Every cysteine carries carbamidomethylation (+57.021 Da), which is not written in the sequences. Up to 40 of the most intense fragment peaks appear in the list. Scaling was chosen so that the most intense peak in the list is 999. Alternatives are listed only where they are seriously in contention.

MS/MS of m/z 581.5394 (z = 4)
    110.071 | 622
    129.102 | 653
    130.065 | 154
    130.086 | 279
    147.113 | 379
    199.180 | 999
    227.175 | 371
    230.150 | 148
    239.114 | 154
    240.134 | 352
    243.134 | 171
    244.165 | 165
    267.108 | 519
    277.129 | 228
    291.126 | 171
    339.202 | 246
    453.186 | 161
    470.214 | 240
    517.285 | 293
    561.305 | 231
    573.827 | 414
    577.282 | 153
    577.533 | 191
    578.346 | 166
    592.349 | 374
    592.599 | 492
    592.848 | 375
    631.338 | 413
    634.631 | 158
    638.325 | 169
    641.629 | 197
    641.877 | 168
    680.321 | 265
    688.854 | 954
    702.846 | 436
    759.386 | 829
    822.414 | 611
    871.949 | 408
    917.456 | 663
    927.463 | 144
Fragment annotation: 688.854 y12++, 129.102 y1-H2O, 110.071 H immonium, 822.414 y15++, 267.108 b2, 573.827 y10++, 631.338 y11++, 871.949 y16++, 147.113 y1, 517.285 y9++, 130.086 y1-NH3, 577.533 precursor-NH3++++ 13C, 291.126 b4++, 453.186 b3, 239.114 a2, 577.282 precursor-NH3++++, 927.463 y17-NH3++
Proposed peptide: HEWQVN[Ammonia-loss]GLDDIKDRSTLGEK
Confidence in the match: uncertain, 40%
Precursor neutral mass: 2322.128 Da

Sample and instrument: Sample origin: Homo sapiens. Conditions of this sample: material: brain; extract: sarkosyl-insoluble fraction; clinical group: Parkinson's disease; method: label-free LC-MS/MS, Q Exactive Plus. Digestion of the proteins employed trypsin. Dissociation method: HCD.